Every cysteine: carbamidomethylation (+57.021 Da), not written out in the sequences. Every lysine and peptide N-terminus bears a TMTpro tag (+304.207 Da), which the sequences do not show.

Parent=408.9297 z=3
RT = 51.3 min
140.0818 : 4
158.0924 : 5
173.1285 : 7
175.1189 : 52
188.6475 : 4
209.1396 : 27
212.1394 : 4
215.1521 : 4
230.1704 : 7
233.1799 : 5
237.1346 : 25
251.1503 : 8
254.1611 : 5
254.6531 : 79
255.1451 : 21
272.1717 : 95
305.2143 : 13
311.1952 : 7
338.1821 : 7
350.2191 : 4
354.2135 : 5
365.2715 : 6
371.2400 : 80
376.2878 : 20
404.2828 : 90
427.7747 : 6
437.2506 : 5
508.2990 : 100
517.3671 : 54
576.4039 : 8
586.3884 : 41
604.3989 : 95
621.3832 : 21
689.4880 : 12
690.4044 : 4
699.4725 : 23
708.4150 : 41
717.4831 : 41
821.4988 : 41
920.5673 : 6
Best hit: VLSLHVPR - 0.99
Molecular formula: C50[13C]7H98N14[15N]2O13; Monoisotopic mass: 1223.7675 Da; Mass error: -0.2 ppm; Matched intensity: 96%; Bond coverage: 7 of 7; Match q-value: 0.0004; Species: Mus musculus; Observed mass: 1223.767 Da; Cleavage: one end was not made by the enzyme; Order not fixed by the main ion series: none
Assigned peaks:
  508.30 y4
  272.17 y2
  604.40 b3
  404.28 b1
  371.24 y3
  254.65 y4 2+
  517.37 b2
  175.12 y1
  708.42 y6
  821.50 y7
  586.39 b3-H2O
  717.48 b4
  209.14 HV-CO internal
  237.13 HV internal
  699.47 b4-H2O
  255.15 y2-NH3
  621.38 y5
  376.29 a1
  305.21 cleaved tag
  689.49 a4
  251.15 LH internal
  576.40 a3
  338.18 SLH internal
  311.20 y5 2+
  427.77 b5 2+
  354.21 y3-NH3
  158.09 y1-NH3
  254.16 y2-H2O
  437.25 SLHV internal
  690.40 y6-H2O
  350.22 LHV internal

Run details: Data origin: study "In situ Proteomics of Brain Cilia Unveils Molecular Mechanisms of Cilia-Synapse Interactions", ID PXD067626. Source species: Mus musculus. Conditions of this sample: extract: streptavidin-enriched biotinylated proteins; fraction: fraction 11. Digestion enzyme: trypsin. The experiment used HCD for fragmentation.